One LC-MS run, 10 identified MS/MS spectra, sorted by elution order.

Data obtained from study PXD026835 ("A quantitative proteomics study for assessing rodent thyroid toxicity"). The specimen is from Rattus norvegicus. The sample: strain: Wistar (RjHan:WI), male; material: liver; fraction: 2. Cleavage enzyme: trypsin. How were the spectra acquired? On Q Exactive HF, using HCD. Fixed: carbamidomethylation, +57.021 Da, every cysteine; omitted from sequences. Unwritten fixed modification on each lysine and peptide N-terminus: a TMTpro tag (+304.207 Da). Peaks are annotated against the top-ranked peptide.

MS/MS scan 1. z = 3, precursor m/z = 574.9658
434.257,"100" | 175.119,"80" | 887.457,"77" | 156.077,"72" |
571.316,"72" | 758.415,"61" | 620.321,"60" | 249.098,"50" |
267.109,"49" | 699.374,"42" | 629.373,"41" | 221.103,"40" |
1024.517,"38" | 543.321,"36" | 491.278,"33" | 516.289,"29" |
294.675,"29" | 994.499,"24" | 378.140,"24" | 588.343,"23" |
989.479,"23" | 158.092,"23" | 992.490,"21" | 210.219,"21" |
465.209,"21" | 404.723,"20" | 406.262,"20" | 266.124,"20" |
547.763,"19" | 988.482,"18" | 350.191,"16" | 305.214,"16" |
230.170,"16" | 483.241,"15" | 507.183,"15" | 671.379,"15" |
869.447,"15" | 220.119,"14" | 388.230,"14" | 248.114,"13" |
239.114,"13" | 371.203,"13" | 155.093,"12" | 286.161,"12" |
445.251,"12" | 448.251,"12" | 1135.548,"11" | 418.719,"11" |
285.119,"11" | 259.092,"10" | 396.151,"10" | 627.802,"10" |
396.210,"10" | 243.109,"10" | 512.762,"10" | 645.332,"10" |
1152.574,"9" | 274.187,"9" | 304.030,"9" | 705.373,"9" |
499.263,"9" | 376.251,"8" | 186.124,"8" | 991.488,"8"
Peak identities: y1 +R at 175.119, y2 +V at 274.187, y3 +N at 388.230, y4 +Q at 516.289, y5 +I at 629.373, y6 +E at 758.415, y7 +E at 887.457, y8 +H at 1024.517, y8^2 at 512.762, y9 +Q at 1152.574, b1 +E at 434.257, b2 +H at 571.316, b2^2 at 286.161, b3 +Q at 699.374, b3^2 at 350.191, b4^2 +H at 418.719, b5^2 +E at 483.241, b6^2 +E at 547.763, y1-NH3 at 158.092, y3-NH3 at 371.203, y4-NH3 at 499.263, y7-H2O at 869.447, y9-NH3 at 1135.548, a1 at 406.262, a2 at 543.321, a3 at 671.379, internal-HE-CO at 239.114, internal-QN at 243.109, internal-HE-H2O at 249.098, internal-EE at 259.092, internal-HQ at 266.124, internal-HE at 267.109, internal-HEE-H2O at 378.140, internal-HEE at 396.151, intact tag at 305.214
First choice: EHQHEEIQNVR 99%
Elemental formula: C66[13C]7H116N22[15N]2O24
Calculated monoisotopic mass: 1721.8770 Da
Observed mass: 1721.876 Da

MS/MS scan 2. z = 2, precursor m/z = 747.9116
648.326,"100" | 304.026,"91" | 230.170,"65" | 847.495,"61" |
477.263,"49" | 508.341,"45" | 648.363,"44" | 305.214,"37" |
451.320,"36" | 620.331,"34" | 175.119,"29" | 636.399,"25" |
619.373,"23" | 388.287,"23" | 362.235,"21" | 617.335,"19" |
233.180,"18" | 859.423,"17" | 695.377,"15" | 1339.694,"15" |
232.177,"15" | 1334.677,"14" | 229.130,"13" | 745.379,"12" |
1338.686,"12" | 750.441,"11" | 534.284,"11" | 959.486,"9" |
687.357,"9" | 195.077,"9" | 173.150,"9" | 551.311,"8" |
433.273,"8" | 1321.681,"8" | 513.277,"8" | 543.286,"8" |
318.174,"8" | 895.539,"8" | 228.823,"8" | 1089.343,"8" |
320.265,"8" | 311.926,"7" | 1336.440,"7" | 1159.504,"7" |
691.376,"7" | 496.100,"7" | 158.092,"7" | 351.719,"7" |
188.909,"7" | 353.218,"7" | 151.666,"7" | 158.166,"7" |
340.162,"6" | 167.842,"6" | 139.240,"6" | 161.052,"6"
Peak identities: y1 +K at 451.320, y2 +G at 508.341, y3 +Q at 636.399, y4 +N at 750.441, y5 +P at 847.495, b1 +G at 362.235, b2 +D at 477.263, b3 +G at 534.284, b4 +N at 648.326, b5 +P at 745.379, b6 +N at 859.423, y3-NH3 at 619.373, a4 at 620.331, internal-PNQ at 340.162, intact tag at 305.214
First choice: GDGNPNQGK 99%
Elemental formula: C50[13C]14H105N15[15N]4O21
Calculated monoisotopic mass: 1493.8084 Da
Observed mass: 1493.809 Da

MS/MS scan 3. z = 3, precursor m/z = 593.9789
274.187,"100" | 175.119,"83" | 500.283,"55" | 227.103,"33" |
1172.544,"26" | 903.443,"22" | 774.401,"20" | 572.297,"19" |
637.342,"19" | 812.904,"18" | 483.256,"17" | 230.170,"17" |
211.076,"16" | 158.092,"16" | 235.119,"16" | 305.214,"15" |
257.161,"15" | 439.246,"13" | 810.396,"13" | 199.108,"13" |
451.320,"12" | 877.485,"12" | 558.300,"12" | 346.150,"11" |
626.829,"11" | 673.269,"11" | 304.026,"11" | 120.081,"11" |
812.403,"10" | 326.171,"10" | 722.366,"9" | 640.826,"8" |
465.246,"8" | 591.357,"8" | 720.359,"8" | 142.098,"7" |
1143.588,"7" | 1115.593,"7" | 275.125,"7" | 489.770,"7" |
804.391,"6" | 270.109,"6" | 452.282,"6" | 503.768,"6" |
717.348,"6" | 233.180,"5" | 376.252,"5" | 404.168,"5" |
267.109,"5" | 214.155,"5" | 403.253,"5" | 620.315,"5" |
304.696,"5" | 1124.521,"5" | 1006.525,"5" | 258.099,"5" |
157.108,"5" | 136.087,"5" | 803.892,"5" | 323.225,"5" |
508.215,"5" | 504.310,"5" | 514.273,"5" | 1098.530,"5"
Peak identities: y1 +R at 175.119, y2 +V at 274.187, y4 +PE at 500.283, y5 +H at 637.342, y6 +H at 774.401, y7 +E at 903.443, y10 +PGD at 1172.544, b1 +F at 452.282, b2^2 +R at 304.696, b5 +PGD at 877.485, b5^2 at 439.246, b6 +E at 1006.525, b6^2 at 503.768, b7 +H at 1143.588, b7^2 at 572.297, b8^2 +H at 640.826, y1-H2O at 157.108, y1-NH3 at 158.092, y2-NH3 at 257.161, y4-NH3 at 483.256, y5-NH3 at 620.315, b2-NH3 at 591.357, a7 at 1115.593, internal-PE-CO at 199.108, internal-PE at 227.103, internal-HP at 235.119, internal-EH at 267.109, internal-PGD at 270.109, internal-HH at 275.125, internal-PEV at 326.171, internal-EHH at 404.168, internal-PGDEHH at 673.269, F immonium at 120.081, intact tag at 305.214
First choice: FRPGDEHHPEVR 99%
Elemental formula: C72[13C]7H119N23[15N]2O22
Calculated monoisotopic mass: 1778.9137 Da
Observed mass: 1778.915 Da

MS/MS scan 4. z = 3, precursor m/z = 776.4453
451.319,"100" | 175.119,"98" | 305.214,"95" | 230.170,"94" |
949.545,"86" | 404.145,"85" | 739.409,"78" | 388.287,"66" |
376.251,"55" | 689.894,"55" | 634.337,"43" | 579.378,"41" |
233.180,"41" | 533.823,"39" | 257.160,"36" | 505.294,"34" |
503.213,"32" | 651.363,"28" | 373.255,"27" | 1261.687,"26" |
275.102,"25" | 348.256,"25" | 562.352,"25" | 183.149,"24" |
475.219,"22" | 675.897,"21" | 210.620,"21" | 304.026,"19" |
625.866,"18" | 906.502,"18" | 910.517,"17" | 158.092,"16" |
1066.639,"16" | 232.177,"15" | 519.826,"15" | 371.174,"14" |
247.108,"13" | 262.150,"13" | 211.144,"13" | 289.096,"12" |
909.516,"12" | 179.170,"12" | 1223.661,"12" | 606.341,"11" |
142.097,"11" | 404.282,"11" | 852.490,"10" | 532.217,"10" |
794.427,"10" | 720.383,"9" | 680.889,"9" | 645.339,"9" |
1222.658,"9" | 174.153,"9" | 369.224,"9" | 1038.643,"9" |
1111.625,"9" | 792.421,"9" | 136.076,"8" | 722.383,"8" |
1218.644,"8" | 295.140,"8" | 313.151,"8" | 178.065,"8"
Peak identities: y1 +K at 451.319, y2 +Q at 579.378, y3 +C at 739.409, y4 +I at 852.490, y5 +P at 949.545, y8 +PSQ at 1261.687, y11^3 +EEK at 651.363, b1 +A at 376.251, b2 +E at 505.294, b3 +E at 634.337, b4 +K at 1066.639, b4^2 at 533.823, b6^2 +PS at 625.866, b7^2 +Q at 689.894, y2-NH3 at 562.352, y3-NH3 at 722.383, b7-H2O^2 at 680.889, a1 at 348.256, a3 at 606.341, a4 at 1038.643, internal-PSQ-H2O at 295.140, internal-PSQ at 313.151, internal-PIC at 371.174, intact tag at 305.214
First choice: AEEKPSQPICQK 99%
Elemental formula: C83[13C]21H174N20[15N]6O30S
Calculated monoisotopic mass: 2326.3137 Da
Observed mass: 2326.314 Da

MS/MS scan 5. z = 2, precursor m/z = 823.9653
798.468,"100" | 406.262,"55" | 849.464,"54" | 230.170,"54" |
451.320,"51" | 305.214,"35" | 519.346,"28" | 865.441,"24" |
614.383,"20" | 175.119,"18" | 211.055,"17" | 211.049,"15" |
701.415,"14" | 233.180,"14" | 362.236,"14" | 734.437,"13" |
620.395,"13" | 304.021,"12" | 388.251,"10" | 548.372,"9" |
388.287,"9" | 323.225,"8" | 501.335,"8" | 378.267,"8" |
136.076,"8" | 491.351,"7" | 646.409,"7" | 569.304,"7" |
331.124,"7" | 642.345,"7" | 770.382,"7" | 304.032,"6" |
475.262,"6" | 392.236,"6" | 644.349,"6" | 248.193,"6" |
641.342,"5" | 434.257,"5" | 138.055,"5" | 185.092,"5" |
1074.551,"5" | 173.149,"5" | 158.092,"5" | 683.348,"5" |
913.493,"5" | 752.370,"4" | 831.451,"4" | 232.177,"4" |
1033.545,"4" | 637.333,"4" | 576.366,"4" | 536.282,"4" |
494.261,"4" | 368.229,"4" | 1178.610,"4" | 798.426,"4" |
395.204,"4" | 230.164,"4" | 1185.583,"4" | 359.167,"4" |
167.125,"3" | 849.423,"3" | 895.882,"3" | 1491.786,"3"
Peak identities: y1 +K at 451.320, y2 +Y at 614.383, y3 +S at 701.415, y4 +P at 798.468, y5 +D at 913.493, b1 +T at 406.262, b2 +I at 519.346, b3 +T at 620.395, b4 +N at 734.437, b5 +D at 849.464, b7 +PS at 1033.545, b2-H2O at 501.335, b5-H2O at 831.451, b8-H2O at 1178.610, a1 at 378.267, a2 at 491.351, internal-PS at 185.092, internal-TND at 331.124, Y immonium at 136.076, intact tag at 305.214
First choice: TITNDPSYK 99%
Elemental formula: C61[13C]14H121N13[15N]4O23
Calculated monoisotopic mass: 1645.9172 Da
Observed mass: 1645.916 Da

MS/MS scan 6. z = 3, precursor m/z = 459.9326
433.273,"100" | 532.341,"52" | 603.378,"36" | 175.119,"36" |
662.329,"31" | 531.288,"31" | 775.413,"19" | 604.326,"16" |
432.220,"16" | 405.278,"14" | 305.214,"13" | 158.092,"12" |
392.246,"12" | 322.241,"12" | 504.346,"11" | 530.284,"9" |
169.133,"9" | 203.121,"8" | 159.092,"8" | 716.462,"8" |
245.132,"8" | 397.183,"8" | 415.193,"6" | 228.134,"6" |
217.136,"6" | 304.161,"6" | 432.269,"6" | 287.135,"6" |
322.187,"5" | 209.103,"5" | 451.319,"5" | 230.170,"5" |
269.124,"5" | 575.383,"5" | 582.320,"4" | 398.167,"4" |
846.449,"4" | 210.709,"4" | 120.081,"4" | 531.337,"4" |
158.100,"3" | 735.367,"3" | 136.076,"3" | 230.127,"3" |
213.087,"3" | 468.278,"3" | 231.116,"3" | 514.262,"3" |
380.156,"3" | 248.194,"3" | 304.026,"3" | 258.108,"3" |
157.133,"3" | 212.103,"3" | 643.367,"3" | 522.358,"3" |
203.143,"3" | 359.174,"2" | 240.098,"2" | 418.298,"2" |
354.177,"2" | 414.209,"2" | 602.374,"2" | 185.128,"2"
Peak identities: y1 +R at 175.119, y2 +E at 304.161, y3 +Q at 432.220, y4 +V at 531.288, y5 +M at 662.329, y6 +L at 775.413, y7 +A at 846.449, b1 +Q at 433.273, b2 +V at 532.341, b3 +A at 603.378, b4 +L at 716.462, y1-NH3 at 158.092, y2-NH3 at 287.135, y3-H2O at 414.209, y3-NH3 at 415.193, y4-NH3 at 514.262, a1 at 405.278, a2 at 504.346, a3 at 575.383, internal-AL-CO at 157.133, internal-AL at 185.128, internal-MV-CO at 203.121, internal-LM-CO at 217.136, internal-VQ at 228.134, internal-MV at 231.116, internal-QE-H2O at 240.098, internal-LM at 245.132, internal-QE at 258.108, internal-MVQ at 359.174, intact tag at 305.214
First choice: QVALMVQER 99%
Elemental formula: C53[13C]7H105N15[15N]2O17S
Calculated monoisotopic mass: 1376.7771 Da
Observed mass: 1376.776 Da

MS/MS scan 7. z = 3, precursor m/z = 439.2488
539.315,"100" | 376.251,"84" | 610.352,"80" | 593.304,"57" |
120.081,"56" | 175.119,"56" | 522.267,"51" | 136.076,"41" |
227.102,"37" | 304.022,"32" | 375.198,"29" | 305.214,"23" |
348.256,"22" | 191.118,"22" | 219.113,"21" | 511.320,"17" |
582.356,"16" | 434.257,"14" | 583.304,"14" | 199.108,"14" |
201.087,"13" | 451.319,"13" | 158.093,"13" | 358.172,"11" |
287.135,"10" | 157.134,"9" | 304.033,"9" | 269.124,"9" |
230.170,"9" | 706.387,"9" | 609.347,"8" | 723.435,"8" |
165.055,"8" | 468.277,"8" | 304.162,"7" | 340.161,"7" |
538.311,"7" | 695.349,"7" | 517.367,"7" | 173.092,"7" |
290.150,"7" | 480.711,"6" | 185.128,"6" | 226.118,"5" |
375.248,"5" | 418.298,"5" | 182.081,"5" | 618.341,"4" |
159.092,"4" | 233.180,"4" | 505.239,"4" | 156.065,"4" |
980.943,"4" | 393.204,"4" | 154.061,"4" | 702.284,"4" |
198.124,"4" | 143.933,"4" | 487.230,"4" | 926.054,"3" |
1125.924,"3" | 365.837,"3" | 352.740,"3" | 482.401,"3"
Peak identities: y1 +R at 175.119, y2 +E at 304.162, y3 +A at 375.198, y4 +F at 522.267, y5 +A at 593.304, y6 +L at 706.387, b1 +A at 376.251, b2 +Y at 539.315, b3 +A at 610.352, b4 +L at 723.435, y1-NH3 at 158.093, y2-NH3 at 287.135, y3-NH3 at 358.172, y4-NH3 at 505.239, a1 at 348.256, a2 at 511.320, a3 at 582.356, internal-AL-CO at 157.134, internal-AE-CO at 173.092, internal-AL at 185.128, internal-AF-CO at 191.118, internal-AE at 201.087, internal-AF at 219.113, internal-AFA at 290.150, F immonium at 120.081, Y immonium at 136.076, intact tag at 305.214
First choice: AYALAFAER 99%
Elemental formula: C55[13C]7H95N13[15N]2O16
Calculated monoisotopic mass: 1314.7257 Da
Observed mass: 1314.725 Da

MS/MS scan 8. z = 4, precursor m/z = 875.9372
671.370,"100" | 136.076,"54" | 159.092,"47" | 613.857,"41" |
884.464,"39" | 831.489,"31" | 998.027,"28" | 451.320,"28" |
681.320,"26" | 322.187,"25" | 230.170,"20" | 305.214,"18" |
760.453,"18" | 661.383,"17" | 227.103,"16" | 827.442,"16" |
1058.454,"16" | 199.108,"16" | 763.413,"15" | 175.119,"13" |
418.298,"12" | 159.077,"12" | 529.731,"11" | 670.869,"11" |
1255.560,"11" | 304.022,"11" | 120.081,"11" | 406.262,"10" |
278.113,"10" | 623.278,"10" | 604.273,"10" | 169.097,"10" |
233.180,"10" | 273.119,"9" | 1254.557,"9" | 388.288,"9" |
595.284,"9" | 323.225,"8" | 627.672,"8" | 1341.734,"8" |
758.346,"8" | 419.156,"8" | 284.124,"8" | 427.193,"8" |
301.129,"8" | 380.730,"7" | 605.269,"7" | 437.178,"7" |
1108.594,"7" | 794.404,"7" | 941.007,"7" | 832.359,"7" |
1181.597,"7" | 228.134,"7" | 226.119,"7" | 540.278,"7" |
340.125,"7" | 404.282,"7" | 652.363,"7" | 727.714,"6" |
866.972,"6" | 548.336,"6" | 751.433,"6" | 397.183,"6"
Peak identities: b1 +T at 406.262, b3 +CD at 681.320, b4 +I at 794.404, b5^2 +K at 613.857, b6 +D at 1341.734, b6^2 at 671.370, b8^2 +PS at 763.413, b9^2 +Q at 827.442, b10^2 +N at 884.464, b11^2 +I at 941.007, b12^2 +N at 998.027, y2-CH4SO at 159.077, y3-CH4SO at 273.119, y6-CH4SO at 604.273, y10-CH4SO at 832.359, y12-CH4SO at 1058.454, internal-PA at 169.097, internal-PE-CO at 199.108, internal-GPA at 226.119, internal-PE at 227.103, internal-NI at 228.134, internal-YN at 278.113, internal-PEG at 284.124, internal-NW at 301.129, internal-PSQN at 427.193, internal-PSQNI at 540.278, internal-KD at 548.336, Y immonium at 136.076, W immonium at 159.092, intact tag at 305.214
First choice: TCDIKDPSQNINWVVPEGGGGPAYNGM(ox) 90%
Elemental formula: C139[13C]14H236N36[15N]4O49S2
Calculated monoisotopic mass: 3499.6997 Da
Observed mass: 3499.720 Da

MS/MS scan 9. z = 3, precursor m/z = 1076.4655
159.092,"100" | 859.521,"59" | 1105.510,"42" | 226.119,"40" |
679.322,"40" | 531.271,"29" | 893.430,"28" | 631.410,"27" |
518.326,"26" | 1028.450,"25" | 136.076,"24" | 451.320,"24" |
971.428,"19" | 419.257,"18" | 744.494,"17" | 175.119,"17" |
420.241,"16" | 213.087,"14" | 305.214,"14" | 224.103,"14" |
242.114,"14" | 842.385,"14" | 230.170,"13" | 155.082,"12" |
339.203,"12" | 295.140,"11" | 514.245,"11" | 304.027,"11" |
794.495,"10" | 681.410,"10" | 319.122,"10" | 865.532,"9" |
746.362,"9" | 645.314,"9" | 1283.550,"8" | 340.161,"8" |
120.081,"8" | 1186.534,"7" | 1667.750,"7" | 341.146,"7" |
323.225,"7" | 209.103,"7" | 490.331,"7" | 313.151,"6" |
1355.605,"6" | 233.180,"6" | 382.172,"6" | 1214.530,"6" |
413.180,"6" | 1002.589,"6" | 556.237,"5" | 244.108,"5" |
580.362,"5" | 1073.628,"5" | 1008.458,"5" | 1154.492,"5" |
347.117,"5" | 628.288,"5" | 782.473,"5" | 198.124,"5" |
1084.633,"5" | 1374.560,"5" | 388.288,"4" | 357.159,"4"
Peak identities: y1 +R at 175.119, y4 +PQM at 531.271, y5 +N at 645.314, y6 +T at 746.362, y7 +F at 893.430, y8 +D at 1008.458, y9 +P at 1105.510, y11 +SY at 1355.605, y15 at 1667.750, b1 +D at 420.241, b4 +GSD at 679.322, b5 +Y at 842.385, b6 +E at 971.428, b7 +G at 1028.450, b8 +W at 1214.530, b9 +C at 1374.560, y4-NH3 at 514.245, y5-NH3 at 628.288, a8 at 1186.534, internal-PG at 155.082, internal-PQ-CO at 198.124, internal-PD at 213.087, internal-PGS-H2O at 224.103, internal-PQ at 226.119, internal-PGS at 242.114, internal-GW at 244.108, internal-TNP-H2O at 295.140, internal-TNP at 313.151, internal-WC-CO at 319.122, internal-NPQ at 340.161, internal-WC at 347.117, internal-PQM at 357.159, F immonium at 120.081, Y immonium at 136.076, W immonium at 159.092, intact tag at 305.214
First choice: DGSDYEGWCWPGSASYPDFTNPQMR 99%
Elemental formula: C136[13C]7H196N34[15N]2O46S2
Calculated monoisotopic mass: 3226.3721 Da
Observed mass: 3226.375 Da

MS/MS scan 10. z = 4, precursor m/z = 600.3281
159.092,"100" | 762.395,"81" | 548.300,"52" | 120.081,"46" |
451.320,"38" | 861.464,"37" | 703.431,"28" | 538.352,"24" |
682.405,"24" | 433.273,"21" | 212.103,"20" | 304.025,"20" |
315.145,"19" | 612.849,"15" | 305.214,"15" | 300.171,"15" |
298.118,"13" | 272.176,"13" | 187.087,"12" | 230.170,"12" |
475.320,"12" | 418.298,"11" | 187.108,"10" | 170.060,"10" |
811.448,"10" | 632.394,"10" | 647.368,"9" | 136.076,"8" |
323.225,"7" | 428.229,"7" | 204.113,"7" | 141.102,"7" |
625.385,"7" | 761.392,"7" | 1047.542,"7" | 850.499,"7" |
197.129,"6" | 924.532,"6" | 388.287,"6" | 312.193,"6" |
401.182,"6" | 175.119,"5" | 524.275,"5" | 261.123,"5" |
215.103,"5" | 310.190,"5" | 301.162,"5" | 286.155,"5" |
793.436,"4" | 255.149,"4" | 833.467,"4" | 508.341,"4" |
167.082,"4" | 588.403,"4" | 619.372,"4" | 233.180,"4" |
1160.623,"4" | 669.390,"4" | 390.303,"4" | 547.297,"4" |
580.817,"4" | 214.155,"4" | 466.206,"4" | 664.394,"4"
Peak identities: y1 +K at 451.320, y2 +S at 538.352, y3 +S at 625.385, y4 +G at 682.405, y5 +E at 811.448, y6 +L at 924.532, b1 +Q at 433.273, b2 +D at 548.300, b3 +V at 647.368, b4 +D at 762.395, b5 +V at 861.464, b6 +W at 1047.542, b7 +L at 1160.623, y4-H2O at 664.394, y5-H2O at 793.436, a3 at 619.372, a5 at 833.467, internal-DV-CO at 187.108, internal-DV at 215.103, internal-WL-CO at 272.176, internal-VW at 286.155, internal-WL at 300.171, internal-WQ at 315.145, internal-DVW at 401.182, internal-LWQ at 428.229, W immonium at 159.092, intact tag at 305.214
First choice: QDVDVWLWQLEGSSK 99%
Elemental formula: C97[13C]14H170N22[15N]4O32
Calculated monoisotopic mass: 2397.2826 Da
Observed mass: 2397.283 Da